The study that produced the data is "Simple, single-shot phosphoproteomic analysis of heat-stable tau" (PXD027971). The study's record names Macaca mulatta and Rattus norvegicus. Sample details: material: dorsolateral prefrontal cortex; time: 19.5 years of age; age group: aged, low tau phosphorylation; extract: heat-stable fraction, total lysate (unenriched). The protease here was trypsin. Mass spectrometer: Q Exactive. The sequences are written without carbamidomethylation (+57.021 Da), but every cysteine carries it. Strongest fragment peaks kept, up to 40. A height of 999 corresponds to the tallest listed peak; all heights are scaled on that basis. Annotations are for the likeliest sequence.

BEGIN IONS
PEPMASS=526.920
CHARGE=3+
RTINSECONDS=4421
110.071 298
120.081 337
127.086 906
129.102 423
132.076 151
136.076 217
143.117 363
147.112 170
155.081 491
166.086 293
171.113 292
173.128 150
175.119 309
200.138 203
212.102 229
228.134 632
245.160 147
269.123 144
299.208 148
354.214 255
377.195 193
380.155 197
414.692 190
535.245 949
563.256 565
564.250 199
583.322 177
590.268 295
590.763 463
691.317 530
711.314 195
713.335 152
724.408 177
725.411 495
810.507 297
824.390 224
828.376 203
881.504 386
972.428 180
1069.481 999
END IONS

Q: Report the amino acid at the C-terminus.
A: Arginine, R.

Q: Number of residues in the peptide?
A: The peptide is 16 residues long.

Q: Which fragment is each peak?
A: immonium H (110.071), a2 (127.086), internal GL-CO (143.117), b2 (155.081), internal GL (171.113), y1 (175.119), b3 (212.102), internal GGL (228.134), b4 (269.123), y3 (377.195), y7^2+ (414.692), y10^2+ (535.245), y5 (563.256), internal PGSHQG (564.250), y11-H2O^2+ (590.268), y11-NH3^2+ (590.763), y6 (691.317), y7 (828.376), y9 (972.428), y10 (1069.481)

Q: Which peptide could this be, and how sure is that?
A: {"GPGGLQPGSHQGEMAR": "almost certain, 99%"}

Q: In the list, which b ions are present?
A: b2, b3 and b4.

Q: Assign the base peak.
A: The peak at m/z 1069.481 comes from y10, that is, the last 10 residues (PGSHQGEMAR), charge 1+.